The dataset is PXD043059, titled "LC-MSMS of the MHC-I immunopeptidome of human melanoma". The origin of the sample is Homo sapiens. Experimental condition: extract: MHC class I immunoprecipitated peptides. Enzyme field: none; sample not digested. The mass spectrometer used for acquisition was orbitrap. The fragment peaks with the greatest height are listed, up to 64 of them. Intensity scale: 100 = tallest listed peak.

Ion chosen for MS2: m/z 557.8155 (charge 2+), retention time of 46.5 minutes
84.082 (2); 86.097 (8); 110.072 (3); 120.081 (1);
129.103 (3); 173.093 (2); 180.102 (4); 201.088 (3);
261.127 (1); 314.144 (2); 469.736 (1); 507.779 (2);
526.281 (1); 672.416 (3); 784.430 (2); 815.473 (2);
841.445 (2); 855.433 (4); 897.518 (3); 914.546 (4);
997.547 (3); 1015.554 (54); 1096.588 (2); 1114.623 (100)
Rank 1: AELERLERV 0.90
Molecular formula: C47H83N15O16; Monoisotopic mass: 1113.6142 Da; Precursor error: +2.0 ppm; Share of listed intensity explained: 61%; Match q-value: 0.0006; Precursor neutral mass: 1113.616 Da; Order not fixed by the main ion series: A1-E2, L3-E4, R5-E7
Fragment matches: y5 (672.416) | y7 (914.546) | b2 (201.088) | b7 (841.445) | b8 (997.547) | y6-17 (784.430) | y7-17 (897.518) | a2 (173.093) | precursor (1114.623) | immonium L/I (86.097)